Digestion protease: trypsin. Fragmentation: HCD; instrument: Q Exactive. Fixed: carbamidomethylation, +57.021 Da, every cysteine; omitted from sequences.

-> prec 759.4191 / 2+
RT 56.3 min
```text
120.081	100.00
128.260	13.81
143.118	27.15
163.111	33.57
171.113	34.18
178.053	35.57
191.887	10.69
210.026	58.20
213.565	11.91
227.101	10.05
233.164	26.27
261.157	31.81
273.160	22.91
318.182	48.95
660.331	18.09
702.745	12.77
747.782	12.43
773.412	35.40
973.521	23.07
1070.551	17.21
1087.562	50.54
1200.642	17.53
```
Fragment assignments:
m/z 120.08: immonium F
m/z 1087.56: b(10)
m/z 318.18: b(3)
m/z 773.41: y(7)
m/z 171.11: b(2)
m/z 261.16: y(2)
m/z 143.12: a(2)
m/z 973.52: b(9)
m/z 660.33: y(6)
m/z 1200.64: y(11)
m/z 1070.55: b(10)-NH3
Putative peptide: AVFLNSLIDNAVNK
Estimated probability: 0.99
Close rivals: none
Elemental formula: C68H112N18O21 | Calculated monoisotopic mass: 1516.8249 Da | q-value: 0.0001